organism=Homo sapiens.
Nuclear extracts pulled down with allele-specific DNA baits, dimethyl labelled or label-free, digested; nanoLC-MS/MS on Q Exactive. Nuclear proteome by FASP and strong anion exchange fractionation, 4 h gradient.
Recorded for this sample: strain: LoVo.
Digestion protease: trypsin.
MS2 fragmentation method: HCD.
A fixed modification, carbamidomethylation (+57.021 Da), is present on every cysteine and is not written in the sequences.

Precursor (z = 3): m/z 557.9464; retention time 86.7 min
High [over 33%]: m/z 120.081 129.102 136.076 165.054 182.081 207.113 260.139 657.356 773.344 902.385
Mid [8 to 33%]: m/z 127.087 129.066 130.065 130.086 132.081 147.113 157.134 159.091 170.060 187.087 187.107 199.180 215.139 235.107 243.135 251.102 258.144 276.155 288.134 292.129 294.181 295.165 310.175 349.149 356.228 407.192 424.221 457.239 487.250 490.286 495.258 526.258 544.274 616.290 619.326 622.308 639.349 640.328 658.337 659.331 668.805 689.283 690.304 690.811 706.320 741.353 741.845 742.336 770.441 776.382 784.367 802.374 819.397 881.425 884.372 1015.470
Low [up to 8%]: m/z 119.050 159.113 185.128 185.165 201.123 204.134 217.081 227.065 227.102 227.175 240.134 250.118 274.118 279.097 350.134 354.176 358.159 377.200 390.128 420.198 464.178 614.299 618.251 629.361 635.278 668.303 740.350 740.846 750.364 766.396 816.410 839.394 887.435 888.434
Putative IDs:
- KNVDSILEDYANYK (99%)
Modifications: none
Chemical formula: C74H114N18O26
Intensity explained: 37%
Backbone bonds with an ion: 9 of 13
Protein: Mortality factor 4-like protein 1 (MORF4L1, Q9UBU8)
Species: Homo sapiens
Precursor neutral mass: 1670.817 Da
Explained peaks: 129.102 is y1-18, 130.086 is y1-17, 136.076 is imm. Y, 147.113 is y1, 310.175 is y2, 349.149 is YAN internal, 350.134 is DYA internal, 358.159 is LED internal, 407.192 is y3-17, 424.221 is y3, 457.239 is b4, 464.178 is DYAN internal, 495.258 is y4, 526.258 is b5-18, 544.274 is b5, 616.290 is b11-17^2+, 629.361 is a6, 639.349 is b6-18, 640.328 is b6-17, 657.356 is b6, 770.441 is b7, 773.344 is y6, 884.372 is y7-18, 902.385 is y7, 1015.470 is y8